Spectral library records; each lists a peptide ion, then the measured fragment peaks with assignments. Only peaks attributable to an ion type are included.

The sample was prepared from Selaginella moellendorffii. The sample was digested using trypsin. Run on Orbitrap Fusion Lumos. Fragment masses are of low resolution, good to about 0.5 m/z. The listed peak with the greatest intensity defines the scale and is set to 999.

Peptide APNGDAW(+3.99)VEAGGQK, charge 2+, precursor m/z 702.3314
1235.87 <223> <y12>
1122.83 <85> <y11 iso1>
1121.83 <189> <y11>
950.67 <108> <y9 iso1>
949.72 <250> <y9>
879.75 <111> <y8 iso1>
878.63 <270> <y8>
861.57 <158> <y8-NH3>
693.15 <999> <parent-H2O²⁺>
688.59 <337> <y7>
667.15 <534> <y13²⁺>
589.47 <320> <y6>
460.37 <135> <y5>
455.31 <132> <b5>
Confidence in the match: high

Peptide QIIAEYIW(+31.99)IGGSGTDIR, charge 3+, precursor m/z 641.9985
1050.81 <115> <b8 iso1>
1049.73 <225> <b8>
875.75 <160> <b16²⁺ or y9>
762.59 <327> <y8>
761.63 <145> <b14²⁺>
706.51 <97> <y7 iso1>
705.54 <240> <y7>
682.66 <182> <b12²⁺>
630.27 <999> <b11-H2O²⁺>
610.63 <473> <b10²⁺>
604.12 <64> <y11²⁺>
582.15 <120> <b9²⁺>
561.48 <150> <y5>
555.50 <103> <b5>
547.49 <266> <y10²⁺>
525.59 <109> <b8²⁺>
Confidence in the match: high